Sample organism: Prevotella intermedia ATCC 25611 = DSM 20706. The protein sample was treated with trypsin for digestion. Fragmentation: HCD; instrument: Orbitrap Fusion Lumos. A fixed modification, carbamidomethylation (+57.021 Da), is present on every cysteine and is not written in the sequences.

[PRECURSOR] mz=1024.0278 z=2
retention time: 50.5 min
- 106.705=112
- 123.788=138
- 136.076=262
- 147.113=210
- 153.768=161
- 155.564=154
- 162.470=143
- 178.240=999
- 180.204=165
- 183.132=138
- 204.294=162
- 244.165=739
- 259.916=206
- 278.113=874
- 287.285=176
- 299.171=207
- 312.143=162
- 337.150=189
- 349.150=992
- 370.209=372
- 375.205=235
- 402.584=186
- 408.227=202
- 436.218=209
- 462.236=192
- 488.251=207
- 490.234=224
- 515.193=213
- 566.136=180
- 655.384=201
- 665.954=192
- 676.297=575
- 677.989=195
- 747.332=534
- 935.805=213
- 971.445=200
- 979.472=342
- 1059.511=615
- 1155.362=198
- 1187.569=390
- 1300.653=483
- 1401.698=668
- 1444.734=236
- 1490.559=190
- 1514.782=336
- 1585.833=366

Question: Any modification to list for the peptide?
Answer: Nope.

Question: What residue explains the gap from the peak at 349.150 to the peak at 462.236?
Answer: gap=113.086; residue=leucine or isoleucine (L/I); residue mass=113.084

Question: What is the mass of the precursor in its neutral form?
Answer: Taking the proton mass 1.00728 off the m/z and then multiplying by 2 gives 2046.041 Da.

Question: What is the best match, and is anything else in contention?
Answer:
* YNALALTLQAQIAGEDMPK	0.99

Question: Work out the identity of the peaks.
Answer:
imm Y: 136.076
y1: 147.113
y2: 244.165
b2: 278.113
int(NAL): 299.171
b3: 349.150
int(NALA): 370.209
y3: 375.205
b4: 462.236
y4: 490.234
y6: 676.297
y7: 747.332
y9-NH3: 971.445
y10: 1059.511
y11: 1187.569
y12: 1300.653
y13: 1401.698
y14: 1514.782
y15: 1585.833

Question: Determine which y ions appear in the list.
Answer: y1, y2, y3, y4, y6, y7, y10, y11, y12, y13, y14 and y15.

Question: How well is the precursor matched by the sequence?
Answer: Calculated m/z: 1024.0301; error: -2.2 ppm.